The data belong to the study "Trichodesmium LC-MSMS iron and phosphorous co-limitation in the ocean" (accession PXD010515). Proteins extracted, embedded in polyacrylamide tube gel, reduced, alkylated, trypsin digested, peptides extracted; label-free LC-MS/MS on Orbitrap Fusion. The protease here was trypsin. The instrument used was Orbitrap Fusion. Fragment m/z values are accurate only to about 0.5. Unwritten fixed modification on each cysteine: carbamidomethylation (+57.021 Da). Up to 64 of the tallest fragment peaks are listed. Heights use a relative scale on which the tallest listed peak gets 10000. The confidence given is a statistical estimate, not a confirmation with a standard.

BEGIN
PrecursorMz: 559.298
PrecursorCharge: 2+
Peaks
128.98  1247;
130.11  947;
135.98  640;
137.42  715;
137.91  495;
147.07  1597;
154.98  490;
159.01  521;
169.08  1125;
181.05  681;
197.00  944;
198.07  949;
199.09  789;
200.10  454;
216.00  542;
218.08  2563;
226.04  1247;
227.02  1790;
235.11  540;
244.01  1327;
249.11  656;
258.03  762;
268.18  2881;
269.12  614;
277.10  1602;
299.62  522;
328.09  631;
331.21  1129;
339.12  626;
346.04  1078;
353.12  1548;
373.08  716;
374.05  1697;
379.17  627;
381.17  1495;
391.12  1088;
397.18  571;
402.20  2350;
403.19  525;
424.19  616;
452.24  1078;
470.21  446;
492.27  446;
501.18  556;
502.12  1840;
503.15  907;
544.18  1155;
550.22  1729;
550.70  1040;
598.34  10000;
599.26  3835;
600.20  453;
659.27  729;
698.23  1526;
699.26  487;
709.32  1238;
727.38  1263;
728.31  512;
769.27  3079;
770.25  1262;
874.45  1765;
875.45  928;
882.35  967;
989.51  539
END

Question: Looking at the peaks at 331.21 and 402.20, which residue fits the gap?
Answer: The distance between the peaks is 70.99, which fits the residue mass of alanine (A), 71.04.

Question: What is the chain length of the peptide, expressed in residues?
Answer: Residue count: 10.

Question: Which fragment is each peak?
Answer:
y1 +K 147.07
y2 +A 218.08
y3 +I 331.21
y4 +A 402.20
y6 +PV 598.34
y6++ 299.62
y7 +E 727.38
y8 +F 874.45
y9 +D 989.51
b2 +QD 244.01
b3 +F 391.12
y1-H2O 128.98
b2-H2O 226.04
b2-NH3 227.02
b3-H2O 373.08
b3-NH3 374.05
b4-H2O 502.12
b6-H2O 698.23
b7-H2O 769.27
b8-H2O 882.35
a2 216.00
a4 492.27
prec-H2O++ 550.22
y4 M+1 403.19
y6 M+1 599.26
y7 M+1 728.31
y8 M+1 875.45

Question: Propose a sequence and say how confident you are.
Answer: QDFEPVAIAK
Assignment confidence: 99%
Other candidates: none

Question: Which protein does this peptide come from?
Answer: Indole-3-glycerol phosphate synthase (trpC, Q10ZM7), residues 97 to 106.